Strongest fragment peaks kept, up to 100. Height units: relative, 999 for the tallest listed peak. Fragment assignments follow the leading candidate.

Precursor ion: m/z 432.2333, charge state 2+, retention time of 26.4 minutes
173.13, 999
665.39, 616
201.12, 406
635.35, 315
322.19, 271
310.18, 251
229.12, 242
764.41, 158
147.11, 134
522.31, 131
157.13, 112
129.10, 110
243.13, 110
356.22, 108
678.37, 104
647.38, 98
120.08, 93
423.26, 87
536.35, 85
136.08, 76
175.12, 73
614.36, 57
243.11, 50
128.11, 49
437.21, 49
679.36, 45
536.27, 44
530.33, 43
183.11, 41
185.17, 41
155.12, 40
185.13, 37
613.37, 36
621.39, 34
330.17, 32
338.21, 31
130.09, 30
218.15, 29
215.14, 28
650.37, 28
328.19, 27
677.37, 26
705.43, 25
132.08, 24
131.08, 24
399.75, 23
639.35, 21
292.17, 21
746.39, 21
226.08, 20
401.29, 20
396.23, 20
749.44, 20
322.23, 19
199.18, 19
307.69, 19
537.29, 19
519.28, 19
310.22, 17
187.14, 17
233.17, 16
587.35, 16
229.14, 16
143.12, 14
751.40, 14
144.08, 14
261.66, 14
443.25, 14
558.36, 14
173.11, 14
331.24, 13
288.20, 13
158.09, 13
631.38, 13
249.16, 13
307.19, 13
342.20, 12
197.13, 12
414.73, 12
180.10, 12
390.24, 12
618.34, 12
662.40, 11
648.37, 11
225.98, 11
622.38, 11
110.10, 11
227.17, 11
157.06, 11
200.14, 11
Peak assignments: 175.12 y1 +R | 322.19 y2 +F | 437.21 y3 +D | 635.35 y5 +VV | 229.12 b2 +VE | 328.19 b3 +V | 158.09 y1-NH3 | 746.39 y6-H2O | 310.18 b3-H2O | 201.12 a2 | 120.08 imm F
Proposed sequence: VEVVDFR
Confidence: weak
Alternative assignments: VEVDVFR (weak)
Measured neutral mass: 862.452 Da

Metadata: Sample: Scophthalmus maximus. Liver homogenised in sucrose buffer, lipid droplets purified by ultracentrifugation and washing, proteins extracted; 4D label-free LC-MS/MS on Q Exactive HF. Sample conditions: material: liver lipid droplets; time: 48 hours post-injection; treatment: PBS injection (control). The peptides come from proteins digested with trypsin. Setup: Q Exactive HF, HCD.